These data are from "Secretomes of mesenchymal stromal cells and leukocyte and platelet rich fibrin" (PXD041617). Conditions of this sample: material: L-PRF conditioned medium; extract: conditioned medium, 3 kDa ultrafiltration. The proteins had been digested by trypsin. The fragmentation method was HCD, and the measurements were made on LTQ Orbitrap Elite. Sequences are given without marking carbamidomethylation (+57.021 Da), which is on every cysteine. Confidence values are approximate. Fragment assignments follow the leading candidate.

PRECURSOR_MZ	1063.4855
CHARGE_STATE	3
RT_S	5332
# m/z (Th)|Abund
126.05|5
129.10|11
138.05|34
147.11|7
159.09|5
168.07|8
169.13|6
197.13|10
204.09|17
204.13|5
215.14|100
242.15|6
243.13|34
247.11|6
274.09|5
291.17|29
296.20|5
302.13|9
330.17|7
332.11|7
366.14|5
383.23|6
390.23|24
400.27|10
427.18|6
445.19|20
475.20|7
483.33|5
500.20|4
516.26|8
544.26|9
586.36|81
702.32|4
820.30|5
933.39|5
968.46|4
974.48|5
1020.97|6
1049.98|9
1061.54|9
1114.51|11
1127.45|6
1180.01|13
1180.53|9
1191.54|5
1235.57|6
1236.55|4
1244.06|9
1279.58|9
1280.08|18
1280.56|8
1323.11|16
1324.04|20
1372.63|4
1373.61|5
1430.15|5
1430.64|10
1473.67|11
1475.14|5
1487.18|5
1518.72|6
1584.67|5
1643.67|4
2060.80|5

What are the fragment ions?
147.11,y1+ +K
204.13,y2+ +G
291.17,y3+ +S
390.23,y4+ +V
586.36,y6+ +PV
974.48,y9+ +CN[Deamidated]I
1061.54,y10+ +S
1518.72,y14+
968.46,y17++ +CRT
1049.98,y18++ +Y
1114.51,y19++ +E
1180.01,y20++ +M
1244.06,y21++ +Q
1279.58,y22++ +A
1323.11,y23++ +S
1372.63,y24++ +V
1430.15,y25++ +D
1473.67,y26++ +S
243.13,b2+ +LE
330.17,b3+ +S
445.19,b4+ +D
544.26,b5+ +V
702.32,b7+ +SA
129.10,y1-H2O+
1235.57,y21-NH3++
427.18,b4-H2O+
215.14,a2+
169.13,int(PV-CO)
197.13,int(PV)
296.20,int(PVV)
302.13,int(SDV)
332.11,int(ESD)
383.23,int(PVVS)
1280.08,y22++ isotope

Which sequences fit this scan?
LESDVSAQMEYCRTPCTVSCN[Deamidated]IPVVSGK
P(correct): 95%

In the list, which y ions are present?
y1, y2, y3, y4, y6, y9, y10, y14, y17, y18, y19, y20, y21, y22, y23, y24, y25 and y26.

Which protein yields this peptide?
Fibrinogen beta chain (FGB, P02675), residues 212 to 239.